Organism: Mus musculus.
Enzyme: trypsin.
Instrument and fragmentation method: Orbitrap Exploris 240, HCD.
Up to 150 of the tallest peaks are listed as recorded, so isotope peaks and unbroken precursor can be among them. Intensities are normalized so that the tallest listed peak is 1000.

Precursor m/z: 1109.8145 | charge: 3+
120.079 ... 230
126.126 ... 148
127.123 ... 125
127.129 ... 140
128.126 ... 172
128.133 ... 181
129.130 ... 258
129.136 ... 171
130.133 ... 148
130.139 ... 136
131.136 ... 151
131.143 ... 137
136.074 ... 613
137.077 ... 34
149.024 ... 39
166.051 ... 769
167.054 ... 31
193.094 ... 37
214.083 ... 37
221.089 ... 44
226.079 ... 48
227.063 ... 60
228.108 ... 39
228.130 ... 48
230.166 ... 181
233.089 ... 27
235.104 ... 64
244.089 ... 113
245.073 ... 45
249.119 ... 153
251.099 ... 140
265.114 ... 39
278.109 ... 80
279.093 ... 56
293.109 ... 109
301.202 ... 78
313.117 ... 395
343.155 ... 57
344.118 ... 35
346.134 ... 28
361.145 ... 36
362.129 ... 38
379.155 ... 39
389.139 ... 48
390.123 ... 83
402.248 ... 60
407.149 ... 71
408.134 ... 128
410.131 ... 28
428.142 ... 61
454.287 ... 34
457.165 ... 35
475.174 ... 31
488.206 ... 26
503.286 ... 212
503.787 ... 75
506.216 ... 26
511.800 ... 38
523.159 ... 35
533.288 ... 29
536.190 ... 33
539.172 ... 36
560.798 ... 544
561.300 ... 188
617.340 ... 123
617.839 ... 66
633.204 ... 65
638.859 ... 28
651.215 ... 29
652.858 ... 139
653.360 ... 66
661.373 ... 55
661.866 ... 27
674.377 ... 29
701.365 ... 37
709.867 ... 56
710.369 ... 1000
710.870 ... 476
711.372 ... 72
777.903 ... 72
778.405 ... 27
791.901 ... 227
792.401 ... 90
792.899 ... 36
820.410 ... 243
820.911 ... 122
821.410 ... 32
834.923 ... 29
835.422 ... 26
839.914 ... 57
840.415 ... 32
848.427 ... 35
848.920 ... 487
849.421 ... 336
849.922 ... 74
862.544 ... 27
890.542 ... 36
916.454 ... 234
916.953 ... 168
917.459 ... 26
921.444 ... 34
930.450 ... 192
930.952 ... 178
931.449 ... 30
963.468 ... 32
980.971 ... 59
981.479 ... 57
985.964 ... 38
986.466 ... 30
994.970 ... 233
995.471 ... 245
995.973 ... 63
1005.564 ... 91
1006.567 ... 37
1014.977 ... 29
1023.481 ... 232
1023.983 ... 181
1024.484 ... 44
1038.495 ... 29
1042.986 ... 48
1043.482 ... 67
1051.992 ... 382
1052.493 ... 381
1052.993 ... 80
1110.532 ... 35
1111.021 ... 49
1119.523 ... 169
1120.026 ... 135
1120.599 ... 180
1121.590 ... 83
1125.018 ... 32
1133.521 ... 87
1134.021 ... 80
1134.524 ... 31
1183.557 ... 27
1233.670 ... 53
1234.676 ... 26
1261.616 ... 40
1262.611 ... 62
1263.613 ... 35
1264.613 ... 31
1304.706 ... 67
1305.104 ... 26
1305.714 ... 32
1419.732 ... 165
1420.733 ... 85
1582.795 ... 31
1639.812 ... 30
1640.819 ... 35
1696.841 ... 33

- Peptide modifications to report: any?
  Yes. What should be reported: a TMT 6/10/11-plex tag on the N-terminus, a TMT 6/10/11-plex tag on K4 and oxidation on M25.

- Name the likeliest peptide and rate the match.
  (+229.16)-ATMK(+229.16)DDLADYGGYEGGYVQDYEDFM(+15.99) - 99%

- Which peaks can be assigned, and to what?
  166.05 -> y1, 313.12 -> y2, 428.14 -> y3, 301.20 -> b1, 402.25 -> b2, 533.29 -> b3, 890.54 -> b4, 1005.56 -> b5, 503.29 -> b5 2+, 1120.60 -> b6, 560.80 -> b6 2+, 1233.67 -> b7, 617.34 -> b7 2+, 1304.71 -> b8, 652.86 -> b8 2+, 1419.73 -> b9, 710.37 -> b9 2+, 1582.80 -> b10, 791.90 -> b10 2+, 1639.81 -> b11, 820.41 -> b11 2+, 1696.84 -> b12, 848.92 -> b12 2+, 930.45 -> b13 2+, 994.97 -> b14 2+, 1023.48 -> b15 2+, 1051.99 -> b16 2+, 1133.52 -> b17 2+, 249.12 -> y2-CH4SO, 410.13 -> y3-H2O, 539.17 -> y4-H2O, 701.37 -> b9-H2O 2+, 839.91 -> b12-H2O 2+, 921.44 -> b13-H2O 2+, 985.96 -> b14-H2O 2+, 1014.98 -> b15-NH3 2+, 1042.99 -> b16-H2O 2+, 1043.48 -> b16-NH3 2+, 862.54 -> a4, 193.09 -> YG-CO internal, 221.09 -> YG internal, 227.06 -> ED-H2O internal, 228.13 -> VQ internal, 244.09 -> QD internal, 245.07 -> ED internal, 251.10 -> DY-CO internal, 265.11 -> YE-CO internal, 278.11 -> YGG internal, 279.09 -> DY internal, 293.11 -> YE internal, 343.16 -> VQD internal, 390.12 -> DYE-H2O internal, 407.15 -> QDY internal, 408.13 -> DYE internal, 506.22 -> YVQD internal, 523.16 -> DYED internal, 536.19 -> QDYE internal, 120.08 -> imm. F, 136.07 -> imm. Y, 230.17 -> tag ion, 126.13 -> tag reporter, 127.12 -> tag reporter, 127.13 -> tag reporter, 128.13 -> tag reporter, 128.13 -> tag reporter, 129.13 -> tag reporter, 129.14 -> tag reporter, 130.13 -> tag reporter, 130.14 -> tag reporter, 131.14 -> tag reporter, 131.14 -> tag reporter, 137.08 -> imm. Y isotope, 167.05 -> y1 isotope, 503.79 -> b5 2+ isotope, 561.30 -> b6 2+ isotope, 617.84 -> b7 2+ isotope, 653.36 -> b8 2+ isotope, 710.87 -> b9 2+ isotope, 711.37 -> b9 2+ 2nd isotope, 792.40 -> b10 2+ isotope, 792.90 -> b10 2+ 2nd isotope, 820.91 -> b11 2+ isotope, 821.41 -> b11 2+ 2nd isotope, 840.42 -> b12-H2O 2+ isotope, 849.42 -> b12 2+ isotope, 849.92 -> b12 2+ 2nd isotope, 930.95 -> b13 2+ isotope, 931.45 -> b13 2+ 2nd isotope, 986.47 -> b14-H2O 2+ isotope, 995.47 -> b14 2+ isotope, 995.97 -> b14 2+ 2nd isotope, 1006.57 -> b5 isotope, 1023.98 -> b15 2+ isotope, 1024.48 -> b15 2+ 2nd isotope, 1052.49 -> b16 2+ isotope, 1052.99 -> b16 2+ 2nd isotope, 1134.02 -> b17 2+ isotope, 1134.52 -> b17 2+ 2nd isotope, 1234.68 -> b7 isotope, 1305.71 -> b8 isotope, 1420.73 -> b9 isotope, 1640.82 -> b11 isotope

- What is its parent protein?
  Eukaryotic translation initiation factor 3 subunit J-A (Eif3j1, Q3UGC7), residues 237 to 261 (shared; other genes: 2).